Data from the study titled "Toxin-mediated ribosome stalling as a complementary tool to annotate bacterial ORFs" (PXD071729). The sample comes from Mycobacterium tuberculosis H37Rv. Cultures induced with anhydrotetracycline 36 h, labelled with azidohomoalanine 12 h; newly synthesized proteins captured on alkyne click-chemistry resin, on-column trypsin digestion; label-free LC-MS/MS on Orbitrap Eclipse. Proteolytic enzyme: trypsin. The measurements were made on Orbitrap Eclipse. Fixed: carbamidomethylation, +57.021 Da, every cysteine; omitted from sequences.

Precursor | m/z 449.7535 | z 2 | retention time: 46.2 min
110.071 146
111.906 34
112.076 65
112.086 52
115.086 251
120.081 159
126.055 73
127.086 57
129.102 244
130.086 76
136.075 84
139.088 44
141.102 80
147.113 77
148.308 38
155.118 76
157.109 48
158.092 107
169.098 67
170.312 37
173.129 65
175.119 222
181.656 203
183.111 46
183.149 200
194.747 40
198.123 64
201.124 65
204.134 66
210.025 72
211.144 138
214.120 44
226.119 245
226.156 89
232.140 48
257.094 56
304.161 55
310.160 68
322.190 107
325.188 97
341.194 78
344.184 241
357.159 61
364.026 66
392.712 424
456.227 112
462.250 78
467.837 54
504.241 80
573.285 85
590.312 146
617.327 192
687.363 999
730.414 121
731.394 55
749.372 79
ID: APLLAEER (high, 90%) / LPPQMVGR with an M+1 precursor (very low, 5%)
Another sequence also explains some of the peaks.
Modified residues: none
Molecular formula: C39H67N11O13
Calculated mass: 897.4920 Da
Precursor error: +0.5 ppm
Intensity explained: 15%
Bonds covered: 5 of 7
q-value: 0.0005
Source protein: DNA 3'-5' helicase (Rv3202c, O53348)
Organism: Mycobacterium tuberculosis
Neutral mass: 897.492 Da
Residues the ladder does not order: A1-P2, A5-E6
Fragment ions under the best match: 112.086 imm. R-NH3, 141.102 a(2), 157.109 y(1)-H2O, 158.092 y(1)-NH3, 169.098 b(2), 175.119 y(1), 304.161 y(2), 504.241 y(4), 617.327 y(5), 730.414 y(6)